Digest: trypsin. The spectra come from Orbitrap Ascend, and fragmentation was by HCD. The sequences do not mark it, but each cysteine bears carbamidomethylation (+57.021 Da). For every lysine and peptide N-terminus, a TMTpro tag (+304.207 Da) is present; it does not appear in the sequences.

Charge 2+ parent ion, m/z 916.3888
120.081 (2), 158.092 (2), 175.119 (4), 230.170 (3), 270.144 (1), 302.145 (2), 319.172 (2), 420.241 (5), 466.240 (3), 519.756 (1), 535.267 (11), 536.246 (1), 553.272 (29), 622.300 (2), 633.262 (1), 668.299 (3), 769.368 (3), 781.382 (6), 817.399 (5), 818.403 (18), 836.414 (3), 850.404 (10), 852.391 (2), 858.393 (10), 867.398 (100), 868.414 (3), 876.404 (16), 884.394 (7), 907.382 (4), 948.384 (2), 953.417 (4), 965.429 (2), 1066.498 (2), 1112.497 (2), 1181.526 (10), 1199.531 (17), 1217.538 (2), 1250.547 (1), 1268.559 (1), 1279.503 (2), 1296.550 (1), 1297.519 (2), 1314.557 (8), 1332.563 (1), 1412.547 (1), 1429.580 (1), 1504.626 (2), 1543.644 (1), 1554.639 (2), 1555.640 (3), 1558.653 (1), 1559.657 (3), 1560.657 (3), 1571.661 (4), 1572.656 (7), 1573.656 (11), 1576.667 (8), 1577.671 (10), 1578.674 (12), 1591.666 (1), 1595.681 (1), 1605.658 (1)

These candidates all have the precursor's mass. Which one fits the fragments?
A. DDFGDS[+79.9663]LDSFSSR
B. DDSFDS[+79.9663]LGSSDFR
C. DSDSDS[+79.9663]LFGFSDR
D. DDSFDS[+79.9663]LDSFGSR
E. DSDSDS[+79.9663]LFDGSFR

Option: D; peptide: DDSFDS[+79.9663]LDSFGSR. Counting the matched b and y ions gives 5 for A, 11 for B, 4 for C, 15 for D and 5 for E.

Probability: 99%
Identified fragments: 120.081 is Imm-F, 158.092 is y1-NH3, 175.119 is y1, 302.145 is y3-NH3, 319.172 is y3, 420.241 is b1, 466.240 is y4, 535.267 is b2, 536.246 is y5-NH3, 553.272 is y5, 622.300 is b3, 668.299 is y6, 769.368 is b4, 781.382 is y7, 850.404 is y8-H3PO4, 867.398 is precursor-H3PO4 2+, 884.394 is b5, 907.382 is precursor-H2O 2+, 948.384 is y8, 953.417 is b6-H3PO4, 965.429 is y9-H3PO4, 1066.498 is b7-H3PO4, 1112.497 is y10-H3PO4, 1181.526 is b8-H3PO4, 1199.531 is y11-H3PO4, 1268.559 is b9-H3PO4, 1279.503 is b8, 1297.519 is y11, 1314.557 is y12-H3PO4, 1412.547 is y12